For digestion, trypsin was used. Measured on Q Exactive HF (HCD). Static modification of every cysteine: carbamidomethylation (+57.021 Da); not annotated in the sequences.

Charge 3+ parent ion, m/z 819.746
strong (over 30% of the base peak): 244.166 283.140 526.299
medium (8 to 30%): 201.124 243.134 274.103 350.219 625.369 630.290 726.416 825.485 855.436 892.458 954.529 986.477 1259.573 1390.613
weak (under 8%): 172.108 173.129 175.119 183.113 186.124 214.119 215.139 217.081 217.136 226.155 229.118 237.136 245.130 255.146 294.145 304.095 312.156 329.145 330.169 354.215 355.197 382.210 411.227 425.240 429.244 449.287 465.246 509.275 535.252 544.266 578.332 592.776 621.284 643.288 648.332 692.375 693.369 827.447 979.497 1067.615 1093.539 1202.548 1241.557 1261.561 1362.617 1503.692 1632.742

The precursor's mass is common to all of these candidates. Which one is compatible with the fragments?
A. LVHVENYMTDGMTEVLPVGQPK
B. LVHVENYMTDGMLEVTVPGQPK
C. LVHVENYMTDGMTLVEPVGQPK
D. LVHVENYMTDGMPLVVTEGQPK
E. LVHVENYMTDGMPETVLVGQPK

Select B (LVHVENYMTDGMLEVTVPGQPK). Matches among the b and y ions: 15 for A, 21 for B, 15 for C, 15 for D and 14 for E.

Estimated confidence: near certain
Identified fragments:
y2: 244.166
y4: 429.244
y5: 526.299
y6: 625.369
y7: 726.416
y8: 825.485
y9: 954.529
y10: 1067.615
b3: 350.219
b4: 449.287
b5: 578.332
b6: 692.375
b7: 855.436
b8: 986.477
b9++: 544.266
b10: 1202.548
b11: 1259.573
b11++: 630.290
b12: 1390.613
b13: 1503.692
b14: 1632.742
y2-H2O: 226.155
y3-H2O: 354.215
y3-NH3: 355.197
y5-NH3: 509.275
b10-H2O++: 592.776
b11-H2O: 1241.557
b11-H2O++: 621.284
a7: 827.447
a12: 1362.617
int. VT-CO: 173.129
int. VT-H2O: 183.113
int. VT: 201.124
int. LE-CO: 215.139
int. TD: 217.081
int. ML-CO: 217.136
int. VE: 229.118
int. VH: 237.136
int. LE: 243.134
int. ML: 245.130
int. TDG: 274.103
int. PGQ: 283.140
int. DGM: 304.095
int. VPGQ: 382.210
int. VHVE: 465.246